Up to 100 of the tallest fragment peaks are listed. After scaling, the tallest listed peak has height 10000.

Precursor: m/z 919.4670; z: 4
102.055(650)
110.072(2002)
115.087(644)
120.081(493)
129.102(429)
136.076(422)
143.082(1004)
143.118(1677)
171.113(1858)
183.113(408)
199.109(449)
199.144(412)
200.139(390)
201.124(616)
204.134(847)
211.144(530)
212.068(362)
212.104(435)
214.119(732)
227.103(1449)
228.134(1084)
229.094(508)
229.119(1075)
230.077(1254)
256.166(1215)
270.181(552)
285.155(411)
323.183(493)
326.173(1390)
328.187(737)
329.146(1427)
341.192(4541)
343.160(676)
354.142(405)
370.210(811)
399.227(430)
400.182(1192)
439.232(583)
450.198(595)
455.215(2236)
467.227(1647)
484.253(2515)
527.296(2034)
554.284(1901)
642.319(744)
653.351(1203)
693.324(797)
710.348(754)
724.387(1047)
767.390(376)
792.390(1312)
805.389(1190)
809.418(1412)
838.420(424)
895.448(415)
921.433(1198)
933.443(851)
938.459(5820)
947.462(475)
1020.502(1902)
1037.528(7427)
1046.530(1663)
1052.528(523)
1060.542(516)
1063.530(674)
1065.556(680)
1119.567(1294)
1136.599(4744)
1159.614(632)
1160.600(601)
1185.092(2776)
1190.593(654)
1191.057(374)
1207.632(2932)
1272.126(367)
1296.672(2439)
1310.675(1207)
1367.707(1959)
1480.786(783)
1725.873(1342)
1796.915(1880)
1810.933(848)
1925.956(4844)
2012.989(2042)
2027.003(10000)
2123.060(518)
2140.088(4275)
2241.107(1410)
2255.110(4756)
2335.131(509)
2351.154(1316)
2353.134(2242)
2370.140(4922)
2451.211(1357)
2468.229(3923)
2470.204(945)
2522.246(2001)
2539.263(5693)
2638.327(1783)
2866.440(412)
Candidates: unknown

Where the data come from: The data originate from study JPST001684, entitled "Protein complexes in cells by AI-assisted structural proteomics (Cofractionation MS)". Origin (species): Bacillus subtilis subsp. subtilis str. 168. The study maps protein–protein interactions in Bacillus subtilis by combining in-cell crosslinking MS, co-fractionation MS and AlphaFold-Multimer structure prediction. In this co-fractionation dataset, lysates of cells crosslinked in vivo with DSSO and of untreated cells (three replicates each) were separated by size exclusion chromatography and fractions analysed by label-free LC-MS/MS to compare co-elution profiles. Experimental condition: strain: 168. Protease for the digest: trypsin. Measured on Q Exactive.